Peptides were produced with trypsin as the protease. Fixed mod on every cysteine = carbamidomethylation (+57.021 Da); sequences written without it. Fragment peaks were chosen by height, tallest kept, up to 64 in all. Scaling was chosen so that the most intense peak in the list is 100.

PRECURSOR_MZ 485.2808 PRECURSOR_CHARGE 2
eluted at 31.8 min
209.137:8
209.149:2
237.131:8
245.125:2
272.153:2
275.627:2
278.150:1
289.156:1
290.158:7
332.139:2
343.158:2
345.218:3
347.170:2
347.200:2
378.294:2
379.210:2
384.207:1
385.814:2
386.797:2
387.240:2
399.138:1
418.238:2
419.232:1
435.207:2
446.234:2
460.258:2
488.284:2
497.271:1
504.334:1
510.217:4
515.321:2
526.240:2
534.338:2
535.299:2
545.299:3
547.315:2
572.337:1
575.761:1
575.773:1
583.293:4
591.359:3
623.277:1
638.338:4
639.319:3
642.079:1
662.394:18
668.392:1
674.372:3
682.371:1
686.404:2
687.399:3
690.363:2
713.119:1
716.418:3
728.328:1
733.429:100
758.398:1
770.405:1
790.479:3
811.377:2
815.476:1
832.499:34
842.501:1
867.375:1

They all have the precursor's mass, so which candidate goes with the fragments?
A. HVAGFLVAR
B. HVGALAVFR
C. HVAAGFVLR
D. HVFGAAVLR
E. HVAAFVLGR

The answer is C, HVAAGFVLR.

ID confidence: confident
Peak annotations: a2 209.137; b2 237.131; b3-H2O 290.158; int. AAGF 347.170; b4 379.210; y4 534.338; b6 583.293; y5 591.359; y6 662.394; b7 682.371; y7-NH3 716.418; y7 733.429; y8-NH3 815.476; y8 832.499